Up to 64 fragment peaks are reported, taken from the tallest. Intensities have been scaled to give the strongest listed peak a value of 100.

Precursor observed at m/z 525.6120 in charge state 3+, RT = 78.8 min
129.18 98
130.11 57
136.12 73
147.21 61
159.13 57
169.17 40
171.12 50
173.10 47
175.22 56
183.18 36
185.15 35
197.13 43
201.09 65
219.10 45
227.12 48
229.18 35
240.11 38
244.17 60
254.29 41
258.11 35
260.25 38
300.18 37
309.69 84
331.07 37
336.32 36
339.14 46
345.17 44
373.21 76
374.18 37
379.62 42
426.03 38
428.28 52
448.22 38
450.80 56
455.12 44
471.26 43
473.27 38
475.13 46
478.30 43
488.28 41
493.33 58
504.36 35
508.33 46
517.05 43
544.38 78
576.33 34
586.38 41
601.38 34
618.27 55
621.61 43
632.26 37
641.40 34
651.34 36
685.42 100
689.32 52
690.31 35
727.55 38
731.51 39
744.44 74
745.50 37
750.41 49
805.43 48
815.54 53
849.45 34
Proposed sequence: (ac)-SQNVM(ox)AAASIANIVK [highly likely, 90%]
Molecular formula: C66H115N19O23S; Monoisotopic mass: 1573.8134 Da; Backbone bonds with an ion: 9 of 14; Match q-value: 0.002; Observed mass: 1573.814 Da
What each peak is:
147.21 → y1
473.27 → y4
544.38 → y5
744.44 → y7
815.54 → y8
258.11 → b2
471.26 → b4
618.27 → b5
689.32 → b6
129.18 → y1-H2O
745.50 → y7 isotope

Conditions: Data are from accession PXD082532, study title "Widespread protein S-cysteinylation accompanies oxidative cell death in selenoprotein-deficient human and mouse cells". Species in the dataset: Homo sapiens and Mus musculus. Proteolytic enzyme: trypsin. Instrument = Orbitrap Fusion Lumos; fragmentation = HCD. Expect fragment mass errors of up to 0.5 m/z.